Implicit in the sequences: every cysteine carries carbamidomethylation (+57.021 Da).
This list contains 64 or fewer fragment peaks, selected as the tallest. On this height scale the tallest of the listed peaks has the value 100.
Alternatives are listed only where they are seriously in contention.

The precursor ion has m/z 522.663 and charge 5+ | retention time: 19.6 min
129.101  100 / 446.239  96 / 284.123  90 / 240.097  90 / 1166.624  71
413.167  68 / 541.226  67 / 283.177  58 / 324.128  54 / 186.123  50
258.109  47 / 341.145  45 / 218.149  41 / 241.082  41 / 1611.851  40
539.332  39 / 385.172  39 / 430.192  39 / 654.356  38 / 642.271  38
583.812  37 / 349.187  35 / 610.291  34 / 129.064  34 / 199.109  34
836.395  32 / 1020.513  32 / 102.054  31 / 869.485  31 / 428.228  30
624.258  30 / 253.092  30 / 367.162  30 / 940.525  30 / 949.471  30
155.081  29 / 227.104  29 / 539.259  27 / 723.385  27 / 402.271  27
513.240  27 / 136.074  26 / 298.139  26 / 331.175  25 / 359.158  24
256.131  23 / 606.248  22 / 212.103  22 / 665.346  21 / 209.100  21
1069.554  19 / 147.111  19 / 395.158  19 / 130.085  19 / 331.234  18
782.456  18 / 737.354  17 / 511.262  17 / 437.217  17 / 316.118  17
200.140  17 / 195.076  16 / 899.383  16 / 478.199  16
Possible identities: {"EQTPGEEQVPGKYPEASKDHALAK": 0.99}
PTMs: none | Formula: C113H177N31O40 | Calculated mass: 2608.2769 Da | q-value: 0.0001 | Protein match: Uncharacterized protein (U3KPB9) | Precursor neutral mass: 2608.279 Da | Order taken from the database: E1-Q2, P4-G5, E7-Q8, P10-K12
Explained peaks: 102.054 (a(1)), 129.101 (y(1)-18), 130.085 (y(1)-17), 136.074 (immonium Y), 147.111 (y(1)), 200.140 (y(2)-18), 218.149 (y(2)), 240.097 (b(2)-18), 241.082 (b(2)-17), 256.131 (int TPG), 258.109 (b(2)), 283.177 (int PGK), 284.123 (int PGE), 298.139 (int PEA), 331.234 (y(3)), 341.145 (b(3)-18), 349.187 (int GKY), 359.158 (b(3)), 385.172 (int TPGE), 402.271 (y(4)), 413.167 (int PGEE), 437.217 (int DHAL), 446.239 (int PGKY), 513.240 (b(5)), 539.332 (y(5)), 541.226 (int PGEEQ), 583.812 (y(11)^2), 624.258 (b(6)-18), 642.271 (b(6)), 654.356 (y(6)), 665.346 (y(12)^2), 782.456 (y(7)), 869.485 (y(8)), 899.383 (b(8)), 940.525 (y(9)), 1069.554 (y(10)), 1166.624 (y(11)), 1611.851 (y(15))

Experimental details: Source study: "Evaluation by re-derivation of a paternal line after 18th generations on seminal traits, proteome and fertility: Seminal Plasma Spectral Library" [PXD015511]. The sample derives from Oryctolagus cuniculus. Sample conditions: strain: paternal line R; material: seminal plasma; extract: 1D SDS-PAGE gel slices, in-gel trypsin digest. Proteolysis was carried out with trypsin. The data come from TripleTOF 5600.